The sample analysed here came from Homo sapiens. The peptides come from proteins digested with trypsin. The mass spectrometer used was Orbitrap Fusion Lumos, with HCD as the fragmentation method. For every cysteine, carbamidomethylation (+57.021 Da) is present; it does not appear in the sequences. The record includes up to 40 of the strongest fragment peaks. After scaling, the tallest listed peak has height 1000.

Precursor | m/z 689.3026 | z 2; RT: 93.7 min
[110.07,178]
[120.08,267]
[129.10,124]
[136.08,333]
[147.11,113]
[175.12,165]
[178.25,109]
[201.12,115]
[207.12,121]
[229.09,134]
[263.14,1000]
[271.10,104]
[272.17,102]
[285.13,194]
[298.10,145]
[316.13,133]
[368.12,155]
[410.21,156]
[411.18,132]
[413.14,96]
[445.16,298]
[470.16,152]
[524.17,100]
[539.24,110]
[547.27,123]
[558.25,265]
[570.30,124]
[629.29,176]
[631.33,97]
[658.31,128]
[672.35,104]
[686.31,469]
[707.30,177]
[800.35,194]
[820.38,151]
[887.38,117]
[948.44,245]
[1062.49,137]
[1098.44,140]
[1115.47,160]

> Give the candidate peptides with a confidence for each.
GGNSNGALCHFPF
P(correct): 0.99

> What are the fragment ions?
263.14 y2
410.21 y3
547.27 y4
707.30 y5
820.38 y6
948.44 y8
1062.49 y9
229.09 b3
316.13 b4
1115.47 b11
413.14 b5-NH3
470.16 b6-NH3
1098.44 b11-NH3
285.13 int HF
298.10 int CH
411.18 int LCH
445.16 int CHF
558.25 int LCHF
110.07 Imm-H
120.08 Imm-F

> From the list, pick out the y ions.
y2, y3, y4, y5, y6, y8 and y9.

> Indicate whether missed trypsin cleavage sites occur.
No missed sites.